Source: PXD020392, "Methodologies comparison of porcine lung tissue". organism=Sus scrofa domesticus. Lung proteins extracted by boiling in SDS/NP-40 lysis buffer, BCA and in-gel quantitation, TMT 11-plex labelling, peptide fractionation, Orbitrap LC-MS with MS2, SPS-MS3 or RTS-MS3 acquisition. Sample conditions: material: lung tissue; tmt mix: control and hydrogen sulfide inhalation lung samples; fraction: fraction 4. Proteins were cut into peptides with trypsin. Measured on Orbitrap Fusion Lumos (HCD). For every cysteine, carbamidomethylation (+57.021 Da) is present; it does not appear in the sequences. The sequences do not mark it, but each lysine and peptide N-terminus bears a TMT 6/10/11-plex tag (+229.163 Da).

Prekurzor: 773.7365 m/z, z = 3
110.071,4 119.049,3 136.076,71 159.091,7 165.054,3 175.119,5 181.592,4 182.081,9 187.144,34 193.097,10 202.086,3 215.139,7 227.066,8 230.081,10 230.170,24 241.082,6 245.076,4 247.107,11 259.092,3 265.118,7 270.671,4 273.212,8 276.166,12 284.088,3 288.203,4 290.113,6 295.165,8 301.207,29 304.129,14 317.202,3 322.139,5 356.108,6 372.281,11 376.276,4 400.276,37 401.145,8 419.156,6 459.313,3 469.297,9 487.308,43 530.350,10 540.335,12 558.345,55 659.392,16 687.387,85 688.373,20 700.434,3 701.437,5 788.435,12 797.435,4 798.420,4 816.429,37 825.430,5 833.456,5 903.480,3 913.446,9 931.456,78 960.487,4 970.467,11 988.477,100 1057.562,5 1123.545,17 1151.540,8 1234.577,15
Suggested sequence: IETDHWPGPPSLAAVGADTR - probable
PTMs: only the fixed ones; Elemental formula: C100[13C]4H160N27[15N]O32; Theoretical neutral mass: 2318.1858 Da; Mass error: +0.8 ppm; Share of listed intensity explained: 9%; Bond coverage: 5 of 19; Precursor neutral mass: 2318.188 Da
Explained peaks:
immonium H: 110.071
immonium W: 159.091
y1: 175.119
whole tag: 230.170
y2: 276.166
b4: 688.373
a5: 797.435
b5: 825.430
y11: 1057.562